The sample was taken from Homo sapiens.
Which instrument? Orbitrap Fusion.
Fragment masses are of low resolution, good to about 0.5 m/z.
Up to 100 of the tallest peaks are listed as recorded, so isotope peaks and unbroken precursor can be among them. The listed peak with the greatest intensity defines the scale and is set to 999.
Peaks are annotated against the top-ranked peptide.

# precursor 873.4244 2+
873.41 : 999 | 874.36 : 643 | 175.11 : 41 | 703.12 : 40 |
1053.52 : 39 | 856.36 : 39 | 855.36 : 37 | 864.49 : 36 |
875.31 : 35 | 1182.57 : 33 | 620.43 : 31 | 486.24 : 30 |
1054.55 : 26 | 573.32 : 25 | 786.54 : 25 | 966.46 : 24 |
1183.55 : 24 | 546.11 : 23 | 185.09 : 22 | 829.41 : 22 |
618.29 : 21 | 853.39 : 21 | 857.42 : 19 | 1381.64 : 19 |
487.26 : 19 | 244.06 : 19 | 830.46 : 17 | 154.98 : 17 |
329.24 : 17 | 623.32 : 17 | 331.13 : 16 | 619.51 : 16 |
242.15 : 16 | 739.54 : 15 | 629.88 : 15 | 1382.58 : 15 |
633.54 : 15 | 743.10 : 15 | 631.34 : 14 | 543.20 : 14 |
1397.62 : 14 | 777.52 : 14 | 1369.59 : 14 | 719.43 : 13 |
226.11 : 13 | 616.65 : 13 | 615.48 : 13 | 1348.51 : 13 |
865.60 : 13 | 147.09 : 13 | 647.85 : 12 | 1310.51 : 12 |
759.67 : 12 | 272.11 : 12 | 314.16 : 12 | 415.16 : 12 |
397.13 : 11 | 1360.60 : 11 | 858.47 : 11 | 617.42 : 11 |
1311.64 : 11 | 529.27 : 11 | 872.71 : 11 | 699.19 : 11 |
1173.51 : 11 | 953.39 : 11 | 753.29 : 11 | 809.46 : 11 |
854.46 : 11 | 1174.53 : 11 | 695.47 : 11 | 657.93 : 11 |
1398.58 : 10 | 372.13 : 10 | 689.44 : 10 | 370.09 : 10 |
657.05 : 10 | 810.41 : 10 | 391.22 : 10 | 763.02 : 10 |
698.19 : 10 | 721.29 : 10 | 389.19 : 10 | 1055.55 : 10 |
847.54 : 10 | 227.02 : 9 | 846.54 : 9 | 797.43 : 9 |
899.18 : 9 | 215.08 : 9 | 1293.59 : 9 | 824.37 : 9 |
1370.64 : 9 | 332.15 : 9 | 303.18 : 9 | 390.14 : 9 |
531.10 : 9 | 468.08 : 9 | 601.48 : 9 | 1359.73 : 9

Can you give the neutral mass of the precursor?
(m/z − 1.00728) × 2 = 1744.834 Da.

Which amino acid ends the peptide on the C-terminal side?
Lysine, written K.

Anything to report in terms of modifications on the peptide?
Yes, record a heavy SILAC label on R11 and a heavy SILAC label on K16.

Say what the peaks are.
154.98 y1 +K(+8), 242.15 y2 +S, 329.24 y3 +S, 573.32 y5 +PF, 853.39 y7 +NR(+10), 966.46 y8 +L, 1053.52 y9 +S, 1182.57 y10 +E, 1310.51 y11 +Q, 1397.62 y12 +S, 743.10 y13++ +S, 786.54 y14++ +S, 175.11 b2 +SS, 1173.51 b11, 721.29 y6-H2O, 1293.59 y11-NH3, 244.06 b3-H2O, 147.09 a2, 864.49 p-H2O++, 854.46 y7 iso1, 1054.55 y9 iso1, 1183.55 y10 iso1, 1311.64 y11 iso1, 1398.58 y12 iso1

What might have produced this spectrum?
SSSSSQESLNR(+10)PFSSK(+8) (almost certain, 99%)